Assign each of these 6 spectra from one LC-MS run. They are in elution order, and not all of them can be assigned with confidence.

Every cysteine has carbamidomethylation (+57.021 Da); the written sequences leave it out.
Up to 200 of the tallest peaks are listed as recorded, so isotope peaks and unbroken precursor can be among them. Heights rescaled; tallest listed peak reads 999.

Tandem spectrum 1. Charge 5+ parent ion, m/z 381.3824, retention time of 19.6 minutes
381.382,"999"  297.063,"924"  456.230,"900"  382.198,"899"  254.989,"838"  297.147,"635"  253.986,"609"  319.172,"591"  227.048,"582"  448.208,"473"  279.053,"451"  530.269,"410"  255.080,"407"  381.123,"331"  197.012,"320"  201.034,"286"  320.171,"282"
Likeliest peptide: RGTQSHNNNMGLHHSGR (prob. 0.90)
Molecular formula: C74H119N33O25S; Precursor mass error: -1.0 ppm; Matched intensity: 40%
Assignments:
297.15 → y5++
319.17 → y3
381.38 → precursor^5
448.21 → b8++
456.23 → y4
530.27 → b5

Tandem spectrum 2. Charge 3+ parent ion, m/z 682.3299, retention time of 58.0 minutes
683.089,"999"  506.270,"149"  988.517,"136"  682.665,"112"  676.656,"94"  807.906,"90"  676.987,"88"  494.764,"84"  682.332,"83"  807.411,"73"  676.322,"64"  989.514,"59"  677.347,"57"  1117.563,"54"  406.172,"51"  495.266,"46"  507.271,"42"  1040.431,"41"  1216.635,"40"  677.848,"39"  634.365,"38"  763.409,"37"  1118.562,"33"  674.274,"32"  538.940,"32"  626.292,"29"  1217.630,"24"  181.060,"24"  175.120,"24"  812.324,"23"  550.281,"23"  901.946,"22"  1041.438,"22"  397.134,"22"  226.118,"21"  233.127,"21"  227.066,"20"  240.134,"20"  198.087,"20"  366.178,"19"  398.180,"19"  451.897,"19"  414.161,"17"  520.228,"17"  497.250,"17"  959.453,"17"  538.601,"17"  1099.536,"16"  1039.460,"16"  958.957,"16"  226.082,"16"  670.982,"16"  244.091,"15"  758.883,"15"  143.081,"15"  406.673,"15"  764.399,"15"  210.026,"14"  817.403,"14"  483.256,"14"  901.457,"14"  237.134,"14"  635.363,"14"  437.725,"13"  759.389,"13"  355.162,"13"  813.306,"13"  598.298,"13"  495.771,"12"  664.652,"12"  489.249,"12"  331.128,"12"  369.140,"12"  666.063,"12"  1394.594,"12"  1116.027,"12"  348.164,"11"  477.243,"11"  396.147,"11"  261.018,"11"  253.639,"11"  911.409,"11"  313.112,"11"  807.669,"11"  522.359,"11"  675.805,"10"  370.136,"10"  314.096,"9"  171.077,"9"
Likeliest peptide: QDSTPYHVEPQEKPAYR (prob. 0.99)
Molecular formula: C90H133N25O30; Precursor mass error: +1.4 ppm; Matched intensity: 60%
Assignments:
175.12 → y1
226.08 → b2-H2O
226.12 → int. PQ
227.07 → b2-NH3
237.13 → int. HV
244.09 → b2
253.64 → y4++
313.11 → b3-H2O
314.10 → b3-NH3
331.13 → b3
348.16 → int. HVE-H2O
355.16 → int. EPQ
366.18 → int. HVE
398.18 → int. PYH
406.17 → b7-H2O++
406.67 → b7-H2O++ 13C
414.16 → b4-H2O
437.73 → y7-NH3++
483.26 → int. PQEK
489.25 → y4-NH3
494.76 → y8++
495.27 → y8++ 13C
495.77 → y8++ 13C2
497.25 → int. PYHV
506.27 → y4
507.27 → y4 13C
520.23 → b9-H2O++
550.28 → y9-H2O++
626.29 → int. PYHVE
634.37 → y5
635.36 → y5 13C
674.27 → b6-H2O
676.32 → precursor-H2O+++
676.66 → precursor-NH3+++
676.99 → precursor-NH3+++ 13C
677.35 → y11++
677.85 → y11++ 13C
682.33 → precursor+++
682.67 → precursor+++ 13C
758.88 → y12++
759.39 → y12++ 13C
763.41 → y6
807.41 → y13++
807.91 → y13++ 13C
812.32 → b7-NH3
901.46 → y15++
958.96 → y16++
959.45 → y16++ 13C
988.52 → y8
989.51 → y8 13C
1039.46 → b9-H2O
1040.43 → b9-NH3
1041.44 → b9-NH3 13C
1099.54 → y9-H2O
1117.56 → y9
1118.56 → y9 13C
1216.64 → y10
1217.63 → y10 13C
1394.59 → b12-NH3

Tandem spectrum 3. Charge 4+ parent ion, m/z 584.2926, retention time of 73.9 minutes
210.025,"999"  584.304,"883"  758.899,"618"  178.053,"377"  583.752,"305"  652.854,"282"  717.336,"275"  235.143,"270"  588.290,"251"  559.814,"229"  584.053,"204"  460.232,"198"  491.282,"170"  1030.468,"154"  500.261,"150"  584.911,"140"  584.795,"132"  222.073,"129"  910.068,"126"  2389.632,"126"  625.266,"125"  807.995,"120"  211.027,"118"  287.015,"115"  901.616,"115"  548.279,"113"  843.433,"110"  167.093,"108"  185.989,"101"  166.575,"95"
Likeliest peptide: RATMQETPDWHGRLQPPSAR (prob. 0.90)
Molecular formula: C99H156N34O30S; Precursor mass error: -1.5 ppm; Matched intensity: 30%
Assignments:
460.23 → b4
491.28 → y9++
559.81 → y10++
588.29 → b5
652.85 → y11++
717.34 → b6
758.90 → y13++
1030.47 → b9

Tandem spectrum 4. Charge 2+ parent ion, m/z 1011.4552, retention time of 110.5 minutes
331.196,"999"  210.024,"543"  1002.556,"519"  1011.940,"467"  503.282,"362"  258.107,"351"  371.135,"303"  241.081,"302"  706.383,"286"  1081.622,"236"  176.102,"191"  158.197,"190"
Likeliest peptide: EMQEEEEDPFGVVTAPSK (prob. 0.60)
Assignments:
258.11 → int. QE
331.20 → y3
371.14 → b3-H2O
503.28 → y5
1002.56 → y10

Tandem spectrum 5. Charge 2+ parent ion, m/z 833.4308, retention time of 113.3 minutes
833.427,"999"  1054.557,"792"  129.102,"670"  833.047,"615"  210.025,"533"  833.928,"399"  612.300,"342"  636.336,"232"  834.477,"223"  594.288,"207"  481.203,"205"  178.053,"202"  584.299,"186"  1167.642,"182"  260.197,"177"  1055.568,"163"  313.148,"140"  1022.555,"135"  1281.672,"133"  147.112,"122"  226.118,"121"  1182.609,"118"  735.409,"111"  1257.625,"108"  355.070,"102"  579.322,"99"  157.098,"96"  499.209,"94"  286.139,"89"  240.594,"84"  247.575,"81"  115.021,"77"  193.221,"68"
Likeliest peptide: [Gln->pyro-Glu]-QGSDKIGYVVGTSMLK (prob. 0.90)
Molecular formula: C73H120N18O24S; Precursor mass error: +1.6 ppm; Matched intensity: 66%
Assignments:
129.10 → y1-H2O
147.11 → y1
157.10 → int. VG
260.20 → y2
481.20 → b5-H2O
499.21 → b5
579.32 → y5
584.30 → a6
594.29 → b6-H2O
612.30 → b6
636.34 → y6
735.41 → y7
833.43 → precursor++
833.93 → precursor++ 13C
1054.56 → y10
1055.57 → y10 13C
1167.64 → y11
1257.63 → b13-H2O

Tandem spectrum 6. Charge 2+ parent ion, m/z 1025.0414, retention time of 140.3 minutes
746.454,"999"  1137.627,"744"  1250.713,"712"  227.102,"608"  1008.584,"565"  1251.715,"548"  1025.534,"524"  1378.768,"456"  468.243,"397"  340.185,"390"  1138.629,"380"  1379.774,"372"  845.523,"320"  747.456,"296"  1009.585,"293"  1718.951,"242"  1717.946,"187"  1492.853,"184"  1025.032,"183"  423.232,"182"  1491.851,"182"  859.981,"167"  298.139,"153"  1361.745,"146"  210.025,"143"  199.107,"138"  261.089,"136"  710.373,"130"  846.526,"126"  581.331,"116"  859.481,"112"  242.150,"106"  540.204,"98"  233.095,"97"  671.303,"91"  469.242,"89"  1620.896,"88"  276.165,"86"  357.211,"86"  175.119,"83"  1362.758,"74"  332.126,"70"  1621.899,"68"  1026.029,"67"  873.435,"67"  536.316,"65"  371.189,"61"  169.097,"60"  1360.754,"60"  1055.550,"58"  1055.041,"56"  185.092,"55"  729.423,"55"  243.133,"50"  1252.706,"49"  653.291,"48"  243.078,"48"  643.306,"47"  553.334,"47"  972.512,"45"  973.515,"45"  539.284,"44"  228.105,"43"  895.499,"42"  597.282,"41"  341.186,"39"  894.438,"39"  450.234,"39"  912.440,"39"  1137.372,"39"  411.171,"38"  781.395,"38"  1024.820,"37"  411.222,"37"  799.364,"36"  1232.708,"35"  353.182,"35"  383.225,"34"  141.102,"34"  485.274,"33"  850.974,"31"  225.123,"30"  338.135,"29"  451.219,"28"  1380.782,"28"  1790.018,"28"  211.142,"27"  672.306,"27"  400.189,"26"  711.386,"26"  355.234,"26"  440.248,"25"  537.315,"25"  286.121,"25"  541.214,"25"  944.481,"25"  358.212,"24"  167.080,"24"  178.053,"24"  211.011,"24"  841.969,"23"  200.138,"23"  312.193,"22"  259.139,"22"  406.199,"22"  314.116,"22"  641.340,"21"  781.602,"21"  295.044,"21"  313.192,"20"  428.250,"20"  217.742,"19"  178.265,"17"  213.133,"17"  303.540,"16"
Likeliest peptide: EMAPELQLEYVPLLFTR (prob. 0.99)
Molecular formula: C95H149N21O27S; Precursor mass error: +1.5 ppm; Matched intensity: 83%
Assignments:
141.10 → int. AP-CO
169.10 → int. AP
175.12 → y1
199.11 → int. PE-CO
211.14 → int. PL
225.12 → int. EL-H2O
227.10 → int. PE
228.11 → int. PE 13C
233.10 → a2
242.15 → int. LQ
243.08 → b2-H2O
243.13 → int. EL
259.14 → y2-NH3
261.09 → b2
276.17 → y2
298.14 → int. APE
314.12 → b3-H2O
332.13 → b3
340.19 → int. PEL
341.19 → int. PEL 13C
353.18 → int. ELQ-H2O
355.23 → int. LQL
371.19 → int. ELQ
406.20 → int. LEY
411.17 → b4-H2O
411.22 → int. APEL
423.23 → y3
468.24 → int. PELQ
536.32 → y4
537.32 → y4 13C
581.33 → int. PELQL
643.31 → a6
653.29 → b6-H2O
671.30 → b6
672.31 → b6 13C
710.37 → int. PELQLE
729.42 → y6-NH3
746.45 → y6
747.46 → y6 13C
799.36 → b7
845.52 → y7
846.53 → y7 13C
859.48 → y14++
859.98 → y14++ 13C
894.44 → b8-H2O
912.44 → b8
1008.58 → y8
1009.59 → y8 13C
1025.03 → precursor++
1137.63 → y9
1138.63 → y9 13C
1232.71 → y10-H2O
1250.71 → y10
1251.72 → y10 13C
1360.75 → y11-H2O
1361.75 → y11-NH3
1362.76 → y11-NH3 13C
1378.77 → y11
1379.77 → y11 13C
1380.78 → y11 13C2
1491.85 → y12
1492.85 → y12 13C
1620.90 → y13
1621.90 → y13 13C
1717.95 → y14
1718.95 → y14 13C

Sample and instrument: Species listed for the study: Leishmania tarentolae and Trypanosoma cruzi cruzi. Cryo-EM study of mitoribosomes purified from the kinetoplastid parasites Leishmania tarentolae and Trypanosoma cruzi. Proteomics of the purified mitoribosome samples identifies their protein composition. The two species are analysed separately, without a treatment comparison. Proteolysis was carried out with trypsin. The peptides were measured on Q Exactive.